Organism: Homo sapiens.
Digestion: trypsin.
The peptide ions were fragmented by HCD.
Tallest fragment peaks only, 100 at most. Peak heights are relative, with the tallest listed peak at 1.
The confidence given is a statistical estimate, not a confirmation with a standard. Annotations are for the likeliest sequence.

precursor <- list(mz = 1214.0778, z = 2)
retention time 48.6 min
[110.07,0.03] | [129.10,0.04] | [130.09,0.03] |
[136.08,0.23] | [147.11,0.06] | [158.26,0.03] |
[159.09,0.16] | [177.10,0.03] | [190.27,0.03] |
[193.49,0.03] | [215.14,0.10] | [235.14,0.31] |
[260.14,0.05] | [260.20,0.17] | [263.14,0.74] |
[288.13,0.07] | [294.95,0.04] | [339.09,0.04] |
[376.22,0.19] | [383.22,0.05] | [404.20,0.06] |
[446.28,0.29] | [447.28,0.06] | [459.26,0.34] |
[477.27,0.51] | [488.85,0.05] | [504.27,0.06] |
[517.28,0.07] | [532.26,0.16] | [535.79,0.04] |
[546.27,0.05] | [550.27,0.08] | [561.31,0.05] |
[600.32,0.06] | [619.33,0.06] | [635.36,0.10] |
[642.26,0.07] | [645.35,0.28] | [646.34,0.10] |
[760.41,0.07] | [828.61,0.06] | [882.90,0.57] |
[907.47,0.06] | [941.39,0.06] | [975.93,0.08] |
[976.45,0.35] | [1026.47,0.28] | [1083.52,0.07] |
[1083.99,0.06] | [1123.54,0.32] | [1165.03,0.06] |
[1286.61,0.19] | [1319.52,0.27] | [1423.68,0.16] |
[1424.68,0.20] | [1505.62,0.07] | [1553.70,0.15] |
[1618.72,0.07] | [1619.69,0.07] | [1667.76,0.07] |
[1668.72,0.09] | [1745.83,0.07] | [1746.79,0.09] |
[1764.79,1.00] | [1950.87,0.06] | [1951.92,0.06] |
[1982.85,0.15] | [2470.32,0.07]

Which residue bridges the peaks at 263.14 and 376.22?
The spacing comes out at 113.08. That corresponds to leucine or isoleucine (L/I), residue mass 113.08.

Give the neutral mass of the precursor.
2426.141 Da, found by subtracting 1.00728 from the m/z and multiplying the difference by 2.

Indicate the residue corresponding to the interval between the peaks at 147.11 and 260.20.
The peaks are 113.09 apart, matching leucine or isoleucine (L/I) with residue mass 113.08.

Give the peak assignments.
147.11 -> y1 | 260.20 -> y2 | 446.28 -> y3 | 561.31 -> y4 | 907.47 -> y7 | 1123.54 -> y9 | 1286.61 -> y10 | 1423.68 -> y11 | 1764.79 -> y14 | 882.90 -> y14²⁺ | 1950.87 -> y15 | 975.93 -> y15²⁺ | 1026.47 -> y16²⁺ | 263.14 -> b2 | 376.22 -> b3 | 477.27 -> b4 | 760.41 -> b6 | 1667.76 -> b13 | 129.10 -> y1-H2O | 130.09 -> y1-NH3 | 1746.79 -> y14-H2O | 459.26 -> b4-H2O | 645.35 -> b5-H2O | 235.14 -> a2 | 215.14 -> int IT | 260.14 -> int TW-CO | 288.13 -> int TW | 110.07 -> Imm-H | 136.08 -> Imm-Y | 159.09 -> Imm-W | 1424.68 -> y11+i

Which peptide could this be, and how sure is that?
VYITWPDEHYSEFQADWLK (99%)

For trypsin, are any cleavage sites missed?
No missed sites.

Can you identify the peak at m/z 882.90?
The ion observed at m/z 882.90 is y14²⁺. It represents the last 14 residues (PDEHYSEFQADWLK), charge 2+.

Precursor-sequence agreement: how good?
Error +7.9 ppm vs. calculated m/z 1214.0682.

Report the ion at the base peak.
The identity of the m/z 1764.79 peak is y14: the last 14 residues (PDEHYSEFQADWLK), charge 1+.